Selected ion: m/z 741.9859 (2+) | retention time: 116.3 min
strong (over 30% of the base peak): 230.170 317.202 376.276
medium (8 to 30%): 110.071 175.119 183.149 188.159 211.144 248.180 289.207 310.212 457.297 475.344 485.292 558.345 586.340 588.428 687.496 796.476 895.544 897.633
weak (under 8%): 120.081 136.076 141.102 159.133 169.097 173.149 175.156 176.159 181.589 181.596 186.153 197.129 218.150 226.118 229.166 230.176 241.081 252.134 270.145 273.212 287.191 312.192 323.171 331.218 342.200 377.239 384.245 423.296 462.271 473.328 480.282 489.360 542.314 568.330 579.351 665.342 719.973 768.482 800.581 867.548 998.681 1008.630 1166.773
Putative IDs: {"(+229.16)-SPATPIVLVK(+229.16)": "very high"}
PTMs: a TMT 6/10/11-plex tag on the N-terminus and a TMT 6/10/11-plex tag on K10 | Calculated monoisotopic mass: 1481.9587 Da | Backbone bonds with an ion: 8 of 9 | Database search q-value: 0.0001 | Precursor neutral mass: 1481.957 Da | Stretches of unproven order: P2-A3
Fragment annotation: 141.102 int PA-CO | 169.097 int PA | 183.149 int PI-CO | 211.144 int PI | 230.170 tag ion | 252.134 int PAT-H2O | 270.145 int PAT | 289.207 a1 | 310.212 int PIV | 312.192 int TPI | 317.202 b1 | 376.276 y1 | 423.296 int PIVL | 457.297 a3 | 475.344 y2 | 480.282 int PATPI | 485.292 b3 | 558.345 a4 | 568.330 b4-H2O | 579.351 int PATPIV | 586.340 b4 | 588.428 y3 | 687.496 y4 | 768.482 a6 | 796.476 b6 | 800.581 y5 | 867.548 a7 | 895.544 b7 | 897.633 y6 | 998.681 y7 | 1008.630 b8 | 1166.773 y9

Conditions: The biological source of the sample is Sus scrofa domesticus. Recorded for this sample: material: lung tissue; tmt mix: control and hydrogen sulfide inhalation lung samples; fraction: fraction 4. Enzyme: trypsin. Note that the data were acquired on Orbitrap Fusion Lumos with HCD fragmentation.